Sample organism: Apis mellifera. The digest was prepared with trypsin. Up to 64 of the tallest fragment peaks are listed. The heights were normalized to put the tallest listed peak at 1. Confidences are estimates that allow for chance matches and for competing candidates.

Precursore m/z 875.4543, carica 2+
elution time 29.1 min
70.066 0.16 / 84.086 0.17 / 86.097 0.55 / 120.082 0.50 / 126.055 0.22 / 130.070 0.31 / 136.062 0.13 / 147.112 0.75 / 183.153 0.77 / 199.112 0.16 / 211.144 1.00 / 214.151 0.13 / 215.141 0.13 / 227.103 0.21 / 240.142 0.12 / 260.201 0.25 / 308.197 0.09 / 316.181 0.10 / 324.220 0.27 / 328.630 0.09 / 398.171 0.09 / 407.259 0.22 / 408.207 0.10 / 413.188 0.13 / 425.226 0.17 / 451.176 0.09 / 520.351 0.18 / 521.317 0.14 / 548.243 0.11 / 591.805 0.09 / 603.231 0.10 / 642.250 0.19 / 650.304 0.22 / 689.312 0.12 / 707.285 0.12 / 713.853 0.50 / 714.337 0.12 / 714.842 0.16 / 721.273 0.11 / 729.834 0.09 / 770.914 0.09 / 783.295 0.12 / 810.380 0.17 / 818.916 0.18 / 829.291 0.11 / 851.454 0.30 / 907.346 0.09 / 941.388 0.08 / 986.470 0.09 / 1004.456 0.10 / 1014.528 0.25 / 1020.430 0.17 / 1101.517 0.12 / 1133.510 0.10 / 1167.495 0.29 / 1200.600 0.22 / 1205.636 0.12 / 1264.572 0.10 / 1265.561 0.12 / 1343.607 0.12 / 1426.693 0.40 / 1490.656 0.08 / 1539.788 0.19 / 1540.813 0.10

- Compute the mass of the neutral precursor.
  That works out to 1748.894 Da: (m/z − 1.00728) × 2.

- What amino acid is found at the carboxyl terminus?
  Residue: lysine (K).

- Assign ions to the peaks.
  y1+ 147.112, y2+ 260.201, y3+ 407.259, y4+ 520.351, y7+ 851.454, y8+ 1014.528, y9+ 1200.600, y11+ 1426.693, y11++ 713.853, y12+ 1539.788, y13++ 818.916, b2+ 211.144, b3+ 324.220, b8+ 986.470, b9+ 1101.517, b11+ 1343.607, y9-H2O++ 591.805, y13-NH3++ 810.380, a2+ 183.153, int PE-CO 199.112, int PE 227.103, int PLP 308.197, int PEW 413.188, imm. P 70.066, imm. L/I 86.097, imm. F 120.082, y12+ isotope 1540.813

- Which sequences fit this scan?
  LPLPEWYSDEIFIK
Match confidence: almost certain, 99%

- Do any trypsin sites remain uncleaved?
  Missed cleavages: none.

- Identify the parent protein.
  acid phosphatase (100577516, A0A7M7GUP2), residues 221 to 234.

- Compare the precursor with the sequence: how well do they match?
  The error is -4.8 ppm relative to the theoretical m/z of 875.4585.

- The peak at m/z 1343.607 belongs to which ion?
  The peak at m/z 1343.607 is assigned to b11+, which represents the first 11 residues (LPLPEWYSDEI), charge 1+.